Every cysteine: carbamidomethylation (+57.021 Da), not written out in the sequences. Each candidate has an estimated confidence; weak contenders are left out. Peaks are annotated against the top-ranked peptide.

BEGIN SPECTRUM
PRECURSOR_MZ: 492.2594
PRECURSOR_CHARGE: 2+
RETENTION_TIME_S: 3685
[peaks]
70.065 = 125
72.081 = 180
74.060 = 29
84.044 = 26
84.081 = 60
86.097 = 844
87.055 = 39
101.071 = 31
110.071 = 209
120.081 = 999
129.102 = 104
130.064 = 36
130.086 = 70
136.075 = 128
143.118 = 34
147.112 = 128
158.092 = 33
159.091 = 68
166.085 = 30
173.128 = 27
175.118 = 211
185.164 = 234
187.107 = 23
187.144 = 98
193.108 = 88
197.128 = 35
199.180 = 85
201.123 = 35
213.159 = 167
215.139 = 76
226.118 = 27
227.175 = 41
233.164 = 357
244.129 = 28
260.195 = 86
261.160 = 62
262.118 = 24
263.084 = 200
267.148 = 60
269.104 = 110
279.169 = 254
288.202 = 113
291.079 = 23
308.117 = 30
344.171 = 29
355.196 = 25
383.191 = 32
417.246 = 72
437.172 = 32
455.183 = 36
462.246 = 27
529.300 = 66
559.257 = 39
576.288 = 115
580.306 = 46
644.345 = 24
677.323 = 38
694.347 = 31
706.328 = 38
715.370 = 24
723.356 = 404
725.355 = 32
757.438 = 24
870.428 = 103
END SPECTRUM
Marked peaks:
- y1, 175.12
- y3, 462.25
- y4, 576.29
- y5, 723.36
- y6, 870.43
- b2, 261.16
- y1-NH3, 158.09
- y2-NH3, 344.17
- y4-NH3, 559.26
- y5-NH3, 706.33
- a2, 233.16
- int. FN, 262.12
- immonium T, 74.06
- immonium L/I, 86.10
- immonium N, 87.06
- immonium F, 120.08
- immonium W, 159.09
Possible peptides:
* LFFNTWR - near certain
Molecular formula: C49H66N12O10 | Theoretical neutral mass: 982.5025 Da | Precursor mass error: +1.8 ppm | Matched intensity: 50% | Bond coverage: 5 of 6 | From protein: Lactoperoxidase (LPO, P22079) | Position in protein: 496-502 | Neutral mass: 982.504 Da | Specificity: one end was not made by the enzyme

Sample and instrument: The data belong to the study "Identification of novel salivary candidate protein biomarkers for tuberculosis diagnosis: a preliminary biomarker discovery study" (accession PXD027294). Taxon: Homo sapiens. The protein sample was treated with trypsin for digestion. Recorded with HCD fragmentation (instrument: Q Exactive).